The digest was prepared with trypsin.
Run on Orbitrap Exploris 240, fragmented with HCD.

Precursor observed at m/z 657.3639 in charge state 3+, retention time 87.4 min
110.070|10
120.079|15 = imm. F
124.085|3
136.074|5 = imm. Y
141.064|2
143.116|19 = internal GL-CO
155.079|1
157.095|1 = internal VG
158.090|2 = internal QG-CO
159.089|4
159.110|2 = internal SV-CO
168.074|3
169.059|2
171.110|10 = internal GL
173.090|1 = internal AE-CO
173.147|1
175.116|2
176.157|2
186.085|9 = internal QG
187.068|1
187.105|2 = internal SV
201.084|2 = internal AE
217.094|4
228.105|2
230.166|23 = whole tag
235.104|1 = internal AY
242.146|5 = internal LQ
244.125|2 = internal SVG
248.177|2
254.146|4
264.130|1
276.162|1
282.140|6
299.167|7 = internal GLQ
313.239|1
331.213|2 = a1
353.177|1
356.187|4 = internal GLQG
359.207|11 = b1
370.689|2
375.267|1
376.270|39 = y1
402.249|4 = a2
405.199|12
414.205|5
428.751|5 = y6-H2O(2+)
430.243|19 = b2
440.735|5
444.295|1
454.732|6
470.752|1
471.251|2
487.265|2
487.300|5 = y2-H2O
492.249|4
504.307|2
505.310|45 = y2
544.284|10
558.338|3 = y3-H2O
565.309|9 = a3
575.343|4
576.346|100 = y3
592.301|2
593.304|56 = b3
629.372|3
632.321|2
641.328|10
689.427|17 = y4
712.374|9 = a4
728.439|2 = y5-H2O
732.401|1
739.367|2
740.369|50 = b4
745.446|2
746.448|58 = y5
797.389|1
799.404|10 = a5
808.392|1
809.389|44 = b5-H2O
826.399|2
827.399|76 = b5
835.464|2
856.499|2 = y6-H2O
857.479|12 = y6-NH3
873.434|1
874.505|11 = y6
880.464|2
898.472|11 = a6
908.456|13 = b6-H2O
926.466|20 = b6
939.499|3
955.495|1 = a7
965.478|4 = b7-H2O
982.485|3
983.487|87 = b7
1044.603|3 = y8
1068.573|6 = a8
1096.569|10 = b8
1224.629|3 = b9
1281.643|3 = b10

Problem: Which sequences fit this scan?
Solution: [TMT6plex]-EAYFSVGLQGIAEK[TMT6plex]
Confidence in the match: 99%